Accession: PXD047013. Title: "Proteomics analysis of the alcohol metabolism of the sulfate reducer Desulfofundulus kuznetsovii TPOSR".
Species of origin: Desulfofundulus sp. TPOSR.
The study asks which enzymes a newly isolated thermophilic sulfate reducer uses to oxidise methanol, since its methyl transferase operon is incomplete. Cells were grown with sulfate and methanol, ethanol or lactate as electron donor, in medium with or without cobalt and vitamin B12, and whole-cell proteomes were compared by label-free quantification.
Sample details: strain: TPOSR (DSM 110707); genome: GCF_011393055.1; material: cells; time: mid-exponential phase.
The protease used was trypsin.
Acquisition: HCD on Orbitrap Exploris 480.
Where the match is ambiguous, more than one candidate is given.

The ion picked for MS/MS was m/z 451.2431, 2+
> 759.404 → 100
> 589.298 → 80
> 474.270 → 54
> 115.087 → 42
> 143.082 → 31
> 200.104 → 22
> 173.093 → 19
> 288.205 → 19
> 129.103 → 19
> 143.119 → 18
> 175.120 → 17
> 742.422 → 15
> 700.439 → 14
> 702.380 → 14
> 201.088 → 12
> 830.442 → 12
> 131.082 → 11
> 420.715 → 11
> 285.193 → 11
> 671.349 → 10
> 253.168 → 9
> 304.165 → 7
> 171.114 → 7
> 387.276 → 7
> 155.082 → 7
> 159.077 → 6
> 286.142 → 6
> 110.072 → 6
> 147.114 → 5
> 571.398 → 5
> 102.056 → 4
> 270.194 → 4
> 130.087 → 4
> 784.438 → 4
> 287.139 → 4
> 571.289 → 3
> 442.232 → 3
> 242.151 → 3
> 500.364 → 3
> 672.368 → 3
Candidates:
- AAGLDGIER | 99%
Chemical formula: C37H64N12O14 | Monoisotopic mass: 900.4665 Da | Precursor mass error: +5.7 ppm | Intensity explained: 67% | Bonds covered: 7 of 8 | Source protein: Glutamine synthetase (SAMN02745219_02631, A0A1M6JK57) | Protein positions: 351-359 | Precursor neutral mass: 900.472 Da | Specificity: one end was not made by the enzyme
Assignments:
> 759.404 → 100 y7
> 589.298 → 80 y5
> 474.270 → 54 y4
> 115.087 → 42 a2
> 143.082 → 31 b2
> 200.104 → 22 b3
> 173.093 → 19 n/a
> 288.205 → 19 n/a
> 129.103 → 19 n/a
> 143.119 → 18 int. GL-CO
> 175.120 → 17 y1
> 742.422 → 15 n/a
> 700.439 → 14 n/a
> 702.380 → 14 y6
> 201.088 → 12 n/a
> 830.442 → 12 y8
> 131.082 → 11 n/a
> 420.715 → 11 n/a
> 285.193 → 11 n/a
> 671.349 → 10 n/a
> 253.168 → 9 n/a
> 304.165 → 7 y2
> 171.114 → 7 int. GL
> 387.276 → 7 n/a
> 155.082 → 7 n/a
> 159.077 → 6 n/a
> 286.142 → 6 int. GLD
> 110.072 → 6 n/a
> 147.114 → 5 n/a
> 571.398 → 5 n/a
> 102.056 → 4 E immonium
> 270.194 → 4 n/a
> 130.087 → 4 n/a
> 784.438 → 4 n/a
> 287.139 → 4 y2-NH3
> 571.289 → 3 y5-H2O
> 442.232 → 3 n/a
> 242.151 → 3 int. AGL
> 500.364 → 3 n/a
> 672.368 → 3 n/a